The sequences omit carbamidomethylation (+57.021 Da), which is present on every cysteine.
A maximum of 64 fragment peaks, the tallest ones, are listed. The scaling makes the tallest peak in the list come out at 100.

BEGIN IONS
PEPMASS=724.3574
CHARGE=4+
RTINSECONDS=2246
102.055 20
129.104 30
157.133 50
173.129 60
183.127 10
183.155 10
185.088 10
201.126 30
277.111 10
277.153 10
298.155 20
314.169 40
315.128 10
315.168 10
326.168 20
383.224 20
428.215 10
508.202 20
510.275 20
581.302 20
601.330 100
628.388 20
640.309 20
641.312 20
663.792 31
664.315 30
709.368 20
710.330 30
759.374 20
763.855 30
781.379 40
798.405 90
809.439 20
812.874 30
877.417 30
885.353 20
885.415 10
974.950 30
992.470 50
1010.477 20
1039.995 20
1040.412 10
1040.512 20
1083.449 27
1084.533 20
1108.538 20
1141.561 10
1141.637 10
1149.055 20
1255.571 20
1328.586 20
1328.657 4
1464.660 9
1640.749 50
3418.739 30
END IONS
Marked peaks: 601.330 -> y5, 809.439 -> y7 +AH, 1255.571 -> y11, 663.792 -> y12 2+ +A, 763.855 -> y14 2+ +SL, 1640.749 -> y15 +N, 877.417 -> y16 2+ +L, 992.470 -> y18 2+ +ET, 1084.533 -> y20 2+ +AI, 1149.055 -> y21 2+ +E, 314.169 -> b3 +AIE, 798.405 -> b8, 1040.512 -> b10 +IE, 1141.561 -> b11 +T, 1039.995 -> y19-H2O 2+, 581.302 -> b6-NH3, 710.330 -> b7-NH3, 781.379 -> b8-NH3, 157.133 -> a2, 315.128 -> int. NEA, 428.215 -> int. LNEA, 102.055 -> Imm-E
Proposed peptide: AIEGLNEAIETLNSLASDDEAHPPYPK (high)
Molecular formula: C126H196N32O46
Calculated monoisotopic mass: 2893.3981 Da
Precursor error: +0.8 ppm
Share of listed intensity explained: 53%
Bond coverage: 13 of 26
Observed mass: 2893.400 Da

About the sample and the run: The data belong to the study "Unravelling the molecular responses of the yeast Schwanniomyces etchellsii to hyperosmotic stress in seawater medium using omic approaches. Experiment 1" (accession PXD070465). Recorded for this sample: organism: Schwanniomyces etchellsii; strain: CECT 11406; material: yeast cells. Digestion of the proteins employed trypsin. The mass spectrometer used for acquisition was TripleTOF 6600+.